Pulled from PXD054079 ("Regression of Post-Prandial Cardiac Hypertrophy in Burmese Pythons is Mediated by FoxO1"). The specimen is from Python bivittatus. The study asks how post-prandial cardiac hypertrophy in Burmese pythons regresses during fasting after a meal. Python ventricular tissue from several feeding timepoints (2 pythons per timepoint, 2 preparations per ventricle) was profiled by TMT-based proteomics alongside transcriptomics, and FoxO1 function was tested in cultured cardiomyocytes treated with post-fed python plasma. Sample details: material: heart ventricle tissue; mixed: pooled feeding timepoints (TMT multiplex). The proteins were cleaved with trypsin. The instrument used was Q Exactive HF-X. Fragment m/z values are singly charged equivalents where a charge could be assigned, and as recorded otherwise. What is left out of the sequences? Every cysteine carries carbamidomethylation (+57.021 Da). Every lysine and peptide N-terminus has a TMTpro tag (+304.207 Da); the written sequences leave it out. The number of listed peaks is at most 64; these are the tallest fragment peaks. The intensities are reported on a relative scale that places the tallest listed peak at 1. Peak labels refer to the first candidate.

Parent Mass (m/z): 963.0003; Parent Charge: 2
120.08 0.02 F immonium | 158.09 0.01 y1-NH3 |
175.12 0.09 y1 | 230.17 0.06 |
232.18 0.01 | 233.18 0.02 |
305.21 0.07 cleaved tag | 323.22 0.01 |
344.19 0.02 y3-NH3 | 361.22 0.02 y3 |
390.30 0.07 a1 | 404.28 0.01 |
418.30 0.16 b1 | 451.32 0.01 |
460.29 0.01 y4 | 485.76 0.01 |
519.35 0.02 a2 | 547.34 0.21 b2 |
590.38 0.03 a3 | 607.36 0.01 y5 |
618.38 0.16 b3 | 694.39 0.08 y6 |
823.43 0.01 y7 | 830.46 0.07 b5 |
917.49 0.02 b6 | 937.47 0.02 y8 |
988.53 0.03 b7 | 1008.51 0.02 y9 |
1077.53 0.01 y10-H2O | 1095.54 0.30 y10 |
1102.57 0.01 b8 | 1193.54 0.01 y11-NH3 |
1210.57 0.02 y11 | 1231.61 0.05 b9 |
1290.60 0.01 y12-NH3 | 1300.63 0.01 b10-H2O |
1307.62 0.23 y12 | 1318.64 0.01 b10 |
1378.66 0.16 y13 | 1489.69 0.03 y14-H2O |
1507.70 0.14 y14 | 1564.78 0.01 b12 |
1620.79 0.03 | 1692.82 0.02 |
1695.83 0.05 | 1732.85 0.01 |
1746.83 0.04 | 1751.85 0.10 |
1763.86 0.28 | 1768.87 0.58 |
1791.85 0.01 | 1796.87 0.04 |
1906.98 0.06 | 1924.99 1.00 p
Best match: LEAPDSANESFVSVR - 99%
Molecular formula: C77[13C]7H134N20[15N]2O29
Monoisotopic mass: 1923.9863 Da
Mass error: -0.1 ppm
Matched intensity: 70%
Backbone bonds with an ion: 13 of 14
Source protein: Nuclear mitotic apparatus protein 1 isoform X1 (NUMA1, A0A9F5J818)
Taxon: Python bivittatus
Neutral mass: 1923.986 Da